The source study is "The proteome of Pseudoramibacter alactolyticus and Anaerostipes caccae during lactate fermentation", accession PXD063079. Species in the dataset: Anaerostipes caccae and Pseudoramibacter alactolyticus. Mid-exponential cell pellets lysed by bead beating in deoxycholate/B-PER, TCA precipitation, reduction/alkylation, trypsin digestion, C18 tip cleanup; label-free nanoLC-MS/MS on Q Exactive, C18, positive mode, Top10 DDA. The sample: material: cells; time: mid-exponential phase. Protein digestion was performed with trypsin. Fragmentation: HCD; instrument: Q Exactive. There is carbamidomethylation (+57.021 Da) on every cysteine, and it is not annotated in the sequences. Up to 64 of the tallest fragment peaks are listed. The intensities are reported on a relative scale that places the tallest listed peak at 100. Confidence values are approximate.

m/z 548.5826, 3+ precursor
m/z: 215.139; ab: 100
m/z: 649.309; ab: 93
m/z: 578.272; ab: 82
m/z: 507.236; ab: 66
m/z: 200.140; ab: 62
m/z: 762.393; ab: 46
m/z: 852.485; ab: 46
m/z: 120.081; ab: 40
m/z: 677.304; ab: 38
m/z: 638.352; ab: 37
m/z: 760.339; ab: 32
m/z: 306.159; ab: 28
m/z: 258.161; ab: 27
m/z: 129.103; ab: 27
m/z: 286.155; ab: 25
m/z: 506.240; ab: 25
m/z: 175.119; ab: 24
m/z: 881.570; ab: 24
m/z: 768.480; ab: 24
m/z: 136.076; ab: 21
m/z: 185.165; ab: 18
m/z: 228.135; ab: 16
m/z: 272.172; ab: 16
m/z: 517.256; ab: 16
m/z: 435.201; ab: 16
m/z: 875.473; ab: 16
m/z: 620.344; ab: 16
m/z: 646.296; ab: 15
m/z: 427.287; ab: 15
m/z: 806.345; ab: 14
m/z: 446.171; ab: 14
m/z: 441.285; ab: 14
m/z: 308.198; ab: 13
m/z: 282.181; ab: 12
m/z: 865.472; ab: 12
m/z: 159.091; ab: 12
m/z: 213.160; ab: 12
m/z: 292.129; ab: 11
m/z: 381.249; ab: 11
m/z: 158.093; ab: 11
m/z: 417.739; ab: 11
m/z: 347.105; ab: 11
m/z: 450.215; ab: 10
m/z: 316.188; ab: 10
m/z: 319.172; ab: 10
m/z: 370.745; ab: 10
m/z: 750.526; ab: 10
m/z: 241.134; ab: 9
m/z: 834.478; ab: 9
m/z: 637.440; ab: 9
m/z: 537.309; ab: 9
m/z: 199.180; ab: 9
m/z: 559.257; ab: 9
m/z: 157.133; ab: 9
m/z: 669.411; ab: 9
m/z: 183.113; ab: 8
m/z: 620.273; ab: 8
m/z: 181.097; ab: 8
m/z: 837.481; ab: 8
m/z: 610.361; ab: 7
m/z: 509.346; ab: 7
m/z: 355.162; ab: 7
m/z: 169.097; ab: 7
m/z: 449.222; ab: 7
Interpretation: WVYQFNEGNAEMR (high)
Modified residues: none; Molecular formula: C73H102N20O22S; Matched intensity: 22%; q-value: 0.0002; From protein: Pyruvate, phosphate dikinase (ppdK, B0MAG9); Protein positions: 5-17; Taxon: Anaerostipes caccae; Precursor neutral mass: 1642.726 Da
What each peak is:
m/z: 215.139; ab: 100; label: ?
m/z: 649.309; ab: 93; label: ?
m/z: 578.272; ab: 82; label: ?
m/z: 507.236; ab: 66; label: ?
m/z: 200.140; ab: 62; label: ?
m/z: 762.393; ab: 46; label: ?
m/z: 852.485; ab: 46; label: ?
m/z: 120.081; ab: 40; label: F immonium
m/z: 677.304; ab: 38; label: y6
m/z: 638.352; ab: 37; label: ?
m/z: 760.339; ab: 32; label: ?
m/z: 306.159; ab: 28; label: y2
m/z: 258.161; ab: 27; label: a2
m/z: 129.103; ab: 27; label: ?
m/z: 286.155; ab: 25; label: b2
m/z: 506.240; ab: 25; label: y4
m/z: 175.119; ab: 24; label: y1
m/z: 881.570; ab: 24; label: ?
m/z: 768.480; ab: 24; label: ?
m/z: 136.076; ab: 21; label: Y immonium
m/z: 185.165; ab: 18; label: ?
m/z: 228.135; ab: 16; label: ?
m/z: 272.172; ab: 16; label: ?
m/z: 517.256; ab: 16; label: ?
m/z: 435.201; ab: 16; label: y3
m/z: 875.473; ab: 16; label: ?
m/z: 620.344; ab: 16; label: ?
m/z: 646.296; ab: 15; label: ?
m/z: 427.287; ab: 15; label: ?
m/z: 806.345; ab: 14; label: y7
m/z: 446.171; ab: 14; label: internal NAEM
m/z: 441.285; ab: 14; label: ?
m/z: 308.198; ab: 13; label: ?
m/z: 282.181; ab: 12; label: ?
m/z: 865.472; ab: 12; label: ?
m/z: 159.091; ab: 12; label: W immonium
m/z: 213.160; ab: 12; label: ?
m/z: 292.129; ab: 11; label: ?
m/z: 381.249; ab: 11; label: ?
m/z: 158.093; ab: 11; label: y1-NH3
m/z: 417.739; ab: 11; label: ?
m/z: 347.105; ab: 11; label: ?
m/z: 450.215; ab: 10; label: ?
m/z: 316.188; ab: 10; label: ?
m/z: 319.172; ab: 10; label: ?
m/z: 370.745; ab: 10; label: ?
m/z: 750.526; ab: 10; label: ?
m/z: 241.134; ab: 9; label: ?
m/z: 834.478; ab: 9; label: ?
m/z: 637.440; ab: 9; label: ?
m/z: 537.309; ab: 9; label: ?
m/z: 199.180; ab: 9; label: ?
m/z: 559.257; ab: 9; label: ?
m/z: 157.133; ab: 9; label: ?
m/z: 669.411; ab: 9; label: ?
m/z: 183.113; ab: 8; label: ?
m/z: 620.273; ab: 8; label: ?
m/z: 181.097; ab: 8; label: ?
m/z: 837.481; ab: 8; label: ?
m/z: 610.361; ab: 7; label: ?
m/z: 509.346; ab: 7; label: ?
m/z: 355.162; ab: 7; label: ?
m/z: 169.097; ab: 7; label: ?
m/z: 449.222; ab: 7; label: b3
Further peaks fit a co-eluting peptide: MKKPALVILAAGMGSR, charge 3, m/z 548.32; its peaks: y3 319.172 | y4 450.215 | y5 507.236 | y6 578.272 | y7 649.309 | b6 669.411 | y8 762.393 | b7 768.480 | y9 875.473 | b8 881.570